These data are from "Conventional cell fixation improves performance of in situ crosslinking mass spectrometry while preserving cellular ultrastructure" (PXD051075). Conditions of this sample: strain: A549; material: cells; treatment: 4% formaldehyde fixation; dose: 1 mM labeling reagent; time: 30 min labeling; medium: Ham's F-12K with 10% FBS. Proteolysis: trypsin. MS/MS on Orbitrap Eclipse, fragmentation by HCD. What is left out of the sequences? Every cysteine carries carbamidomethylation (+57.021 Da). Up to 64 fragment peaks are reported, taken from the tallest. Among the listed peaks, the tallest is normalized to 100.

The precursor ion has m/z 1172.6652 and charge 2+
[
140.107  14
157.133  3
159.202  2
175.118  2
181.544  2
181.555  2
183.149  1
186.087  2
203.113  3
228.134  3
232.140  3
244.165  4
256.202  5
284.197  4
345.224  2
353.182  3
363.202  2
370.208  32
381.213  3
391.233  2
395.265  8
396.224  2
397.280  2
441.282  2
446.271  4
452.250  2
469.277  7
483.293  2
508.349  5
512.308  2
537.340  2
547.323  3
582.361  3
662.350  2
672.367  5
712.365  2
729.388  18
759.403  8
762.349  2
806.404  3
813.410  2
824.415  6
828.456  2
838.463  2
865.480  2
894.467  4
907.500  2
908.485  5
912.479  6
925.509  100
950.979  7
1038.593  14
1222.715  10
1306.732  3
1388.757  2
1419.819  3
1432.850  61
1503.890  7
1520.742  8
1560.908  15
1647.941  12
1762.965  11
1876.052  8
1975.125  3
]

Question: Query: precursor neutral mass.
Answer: From (m/z − 1.00728) × 2 we get 2343.316 Da.

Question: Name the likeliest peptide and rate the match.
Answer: GQK(+56.03)VLDSGAPIK(+56.03)IPVGPETLGR [90%]

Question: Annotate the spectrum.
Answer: 175.118 = y1, 186.087 = b2, 232.140 = y2, 256.202 = K(+56.03)V-CO internal, 284.197 = K(+56.03)V internal, 345.224 = y3, 353.182 = b3-NH3, 370.208 = b3, 395.265 = PIK(+56.03) internal, 397.280 = K(+56.03)VL internal, 441.282 = a4, 446.271 = y4, 452.250 = b4-NH3, 469.277 = b4, 508.349 = PIK(+56.03)I internal, 512.308 = K(+56.03)VLD internal, 582.361 = b5, 672.367 = y6, 712.365 = y7-NH3, 729.388 = y7, 824.415 = b8-NH3, 828.456 = y8, 894.467 = b9-H2O, 907.500 = y9-H2O, 908.485 = y9-NH3, 912.479 = b9, 925.509 = y9, 1038.593 = y10, 1222.715 = y11, 1306.732 = b12, 1419.819 = b13, 1432.850 = y13, 1503.890 = y14, 1560.908 = y15, 1647.941 = y16, 1762.965 = y17, 1876.052 = y18, 1975.125 = y19

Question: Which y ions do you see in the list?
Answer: y1, y2, y3, y4, y6, y7, y8, y9, y10, y11, y13, y14, y15, y16, y17, y18 and y19.

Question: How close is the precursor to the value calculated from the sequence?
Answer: The calculated m/z comes out at 1172.6654, for an error of -0.1 ppm.

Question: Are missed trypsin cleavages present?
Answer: None.